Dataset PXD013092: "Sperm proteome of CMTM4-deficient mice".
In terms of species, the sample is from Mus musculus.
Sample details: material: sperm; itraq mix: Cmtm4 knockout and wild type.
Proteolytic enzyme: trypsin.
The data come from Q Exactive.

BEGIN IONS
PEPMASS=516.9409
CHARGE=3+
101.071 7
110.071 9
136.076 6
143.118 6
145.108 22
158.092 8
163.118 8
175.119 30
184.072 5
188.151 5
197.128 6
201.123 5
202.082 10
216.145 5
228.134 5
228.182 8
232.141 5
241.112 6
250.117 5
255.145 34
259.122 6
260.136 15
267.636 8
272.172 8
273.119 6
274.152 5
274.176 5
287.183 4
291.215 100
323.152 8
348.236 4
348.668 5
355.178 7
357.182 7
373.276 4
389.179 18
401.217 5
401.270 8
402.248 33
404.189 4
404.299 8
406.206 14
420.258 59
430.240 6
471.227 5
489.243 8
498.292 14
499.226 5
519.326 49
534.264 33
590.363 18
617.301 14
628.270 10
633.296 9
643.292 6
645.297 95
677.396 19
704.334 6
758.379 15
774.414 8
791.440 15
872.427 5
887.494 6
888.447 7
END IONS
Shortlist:
1. [iTRAQ4plex]-DEQQINSAVEK[iTRAQ4plex] | high
PTMs: an iTRAQ 4-plex tag on the N-terminus and an iTRAQ 4-plex tag on K11 | Elemental formula: C59[13C]6H109N17[15N]2O24 | Error: -1.7 ppm | Share of listed intensity explained: 62% | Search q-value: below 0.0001 | Precursor neutral mass: 1547.801 Da | Residues the ladder does not order: none
Ions assigned: 291.215 (y1), 645.297 (b4), 420.258 (y2), 519.326 (y3), 402.248 (y2-H2O), 145.108 (tag ion), 677.396 (y5), 590.363 (y4), 389.179 (b2), 791.440 (y6), 758.379 (b5), 260.136 (b1), 617.301 (a4), 202.082 (internal NS), 628.270 (b4-NH3), 489.243 (a3), 774.414 (y6-NH3), 101.071 (imm(Q)), 887.494 (y7-NH3), 273.119 (internal NSA), 499.226 (b3-H2O), 228.134 (internal IN), 184.072 (internal NS-H2O), 872.427 (b6), 232.141 (a1)